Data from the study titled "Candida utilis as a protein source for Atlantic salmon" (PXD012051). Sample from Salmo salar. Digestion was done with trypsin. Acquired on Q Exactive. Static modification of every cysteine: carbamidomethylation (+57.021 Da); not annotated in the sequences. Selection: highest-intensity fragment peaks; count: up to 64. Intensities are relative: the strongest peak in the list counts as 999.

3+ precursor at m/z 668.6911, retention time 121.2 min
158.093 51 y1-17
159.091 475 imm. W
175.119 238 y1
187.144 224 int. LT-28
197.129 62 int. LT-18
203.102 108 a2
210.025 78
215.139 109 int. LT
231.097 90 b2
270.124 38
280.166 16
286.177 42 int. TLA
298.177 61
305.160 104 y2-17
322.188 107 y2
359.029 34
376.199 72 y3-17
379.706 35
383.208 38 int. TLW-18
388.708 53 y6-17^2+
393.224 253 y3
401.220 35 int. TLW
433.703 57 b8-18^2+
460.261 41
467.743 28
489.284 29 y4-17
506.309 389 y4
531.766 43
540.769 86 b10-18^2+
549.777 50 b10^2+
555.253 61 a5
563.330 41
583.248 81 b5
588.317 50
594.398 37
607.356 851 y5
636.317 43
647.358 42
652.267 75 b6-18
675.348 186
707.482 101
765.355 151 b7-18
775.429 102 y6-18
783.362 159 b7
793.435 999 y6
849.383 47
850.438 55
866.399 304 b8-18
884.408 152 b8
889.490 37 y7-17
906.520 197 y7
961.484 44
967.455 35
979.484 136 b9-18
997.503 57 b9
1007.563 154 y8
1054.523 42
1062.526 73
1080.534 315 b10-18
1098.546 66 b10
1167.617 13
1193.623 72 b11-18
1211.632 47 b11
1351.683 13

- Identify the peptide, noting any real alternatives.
  TENTHSLTLTLWTLAFR
Chance of being right: 99%

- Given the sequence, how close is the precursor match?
  By calculation the m/z is 668.6898, which means an error of +1.9 ppm.

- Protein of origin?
  Apolipoprotein B-100 (apoba, A0A1S3SQ44), residues 1712 to 1728.

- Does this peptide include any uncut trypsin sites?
  Zero missed sites.

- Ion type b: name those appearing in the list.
  b2, b5, b7, b8, b9, b10 and b11.